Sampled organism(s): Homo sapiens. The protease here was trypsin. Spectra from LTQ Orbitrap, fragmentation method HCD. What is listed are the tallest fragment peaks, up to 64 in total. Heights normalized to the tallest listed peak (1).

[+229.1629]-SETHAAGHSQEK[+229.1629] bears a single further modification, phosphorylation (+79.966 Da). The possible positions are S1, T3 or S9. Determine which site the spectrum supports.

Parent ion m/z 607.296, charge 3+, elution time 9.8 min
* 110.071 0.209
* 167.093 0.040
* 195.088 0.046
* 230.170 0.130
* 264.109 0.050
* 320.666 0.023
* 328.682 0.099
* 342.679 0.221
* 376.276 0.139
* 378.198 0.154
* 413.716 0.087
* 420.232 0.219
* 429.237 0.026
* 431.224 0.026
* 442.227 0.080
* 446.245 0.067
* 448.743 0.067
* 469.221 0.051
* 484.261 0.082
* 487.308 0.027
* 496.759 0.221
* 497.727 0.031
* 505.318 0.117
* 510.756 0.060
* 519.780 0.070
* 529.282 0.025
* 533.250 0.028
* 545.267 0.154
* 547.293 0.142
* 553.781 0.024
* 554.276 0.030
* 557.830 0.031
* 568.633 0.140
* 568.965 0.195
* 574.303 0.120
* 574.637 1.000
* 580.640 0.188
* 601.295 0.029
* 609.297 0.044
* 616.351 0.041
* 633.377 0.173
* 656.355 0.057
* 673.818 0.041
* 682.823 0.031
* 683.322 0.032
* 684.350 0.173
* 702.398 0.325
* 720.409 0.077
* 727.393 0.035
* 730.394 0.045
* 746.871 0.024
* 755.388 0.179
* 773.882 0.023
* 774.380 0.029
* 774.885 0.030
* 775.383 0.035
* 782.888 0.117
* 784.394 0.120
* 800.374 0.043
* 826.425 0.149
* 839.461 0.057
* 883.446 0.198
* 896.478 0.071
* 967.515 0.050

A fit to b4++ at 342.679, b5+ at 755.388 and b7+ at 883.446 is obtained with S9 and not with T3. Evidence: b4++ at 342.679, b5+ at 755.388 and b7+ at 883.446. Fits S9. Does not fit S1. It is on S9, making the peptide [+229.1629]-SETHAAGHS[+79.9663]QEK[+229.1629].

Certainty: almost certain, 99%
Matched peaks: 376.276 y1+ +K[+229.1629] | 505.318 y2+ +E | 633.377 y3+ +Q | 800.374 y4+ +S[+79.9663] | 469.221 y5++ +H | 497.727 y6++ +G | 533.250 y7++ +A | 446.245 b2+ +[+229.1629]-SE | 547.293 b3+ +T | 684.350 b4+ +H | 342.679 b4++ | 755.388 b5+ +A | 378.198 b5++ | 826.425 b6+ +A | 413.716 b6++ | 883.446 b7+ +G | 442.227 b7++ | 510.756 b8++ +H | 487.308 y2-H2O+ | 616.351 y3-NH3+ | 702.398 y4-H3PO4+ | 839.461 y5-H3PO4+ | 420.232 y5-H3PO4++ | 896.478 y6-H3PO4+ | 448.743 y6-H3PO4++ | 967.515 y7-H3PO4+ | 484.261 y7-H3PO4++ | 519.780 y8-H3PO4++ | 529.282 b3-H2O+ | 545.267 b9-H3PO4++ | 609.297 b10-H3PO4++ | 673.818 b11-H3PO4++ | 656.355 a4+ | 727.393 a5+ | 574.637 prec-H3PO4+++ | 601.295 prec-H2O+++ | 167.093 internal GH-CO | 195.088 internal GH | 110.071 immonium H | 230.170 whole tag